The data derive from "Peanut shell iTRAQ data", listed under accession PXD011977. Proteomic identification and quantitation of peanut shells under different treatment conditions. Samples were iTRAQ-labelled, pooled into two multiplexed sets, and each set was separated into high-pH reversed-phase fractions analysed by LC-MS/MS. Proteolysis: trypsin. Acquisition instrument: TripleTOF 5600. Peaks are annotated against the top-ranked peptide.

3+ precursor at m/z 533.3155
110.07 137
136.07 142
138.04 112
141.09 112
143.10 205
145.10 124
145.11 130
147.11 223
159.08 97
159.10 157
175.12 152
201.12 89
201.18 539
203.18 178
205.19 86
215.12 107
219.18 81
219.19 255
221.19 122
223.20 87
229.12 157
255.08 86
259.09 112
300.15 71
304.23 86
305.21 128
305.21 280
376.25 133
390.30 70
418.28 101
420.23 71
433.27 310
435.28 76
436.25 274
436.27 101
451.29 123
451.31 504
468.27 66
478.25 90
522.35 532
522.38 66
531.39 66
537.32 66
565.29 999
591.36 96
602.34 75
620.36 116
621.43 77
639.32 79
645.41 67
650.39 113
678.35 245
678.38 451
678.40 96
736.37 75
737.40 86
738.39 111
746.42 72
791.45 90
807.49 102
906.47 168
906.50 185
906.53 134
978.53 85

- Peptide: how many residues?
  It has 9 residues.

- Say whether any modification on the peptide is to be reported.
  Yes, record an iTRAQ 8-plex tag on the N-terminus and an iTRAQ 8-plex tag on K9.

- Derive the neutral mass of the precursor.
  Subtract 1.00728 from the m/z and multiply the result by 3: 1596.925 Da.

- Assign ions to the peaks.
  y1 +K(itraq8) = 451.31, y2 +A = 522.35, y3 +V = 621.43, y5 +DA = 807.49, b1 +(itraq8)-M = 436.25, b2 +E = 565.29, b3 +I = 678.38, b4 +I = 791.45, b5 +D = 906.50, a3 = 650.39, int(IDA) = 300.15, intact tag = 305.21

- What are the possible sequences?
  * (itraq8)-MEIIDAVAK(itraq8) [0.99]

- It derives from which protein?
  THUMP domain-containing protein (Ahy_A05g024750, A0A445D7C4), residues 338 to 346 (not unique: other genes encoding it, 1).

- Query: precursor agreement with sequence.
  The computed m/z is 533.3196; the error is therefore -7.7 ppm.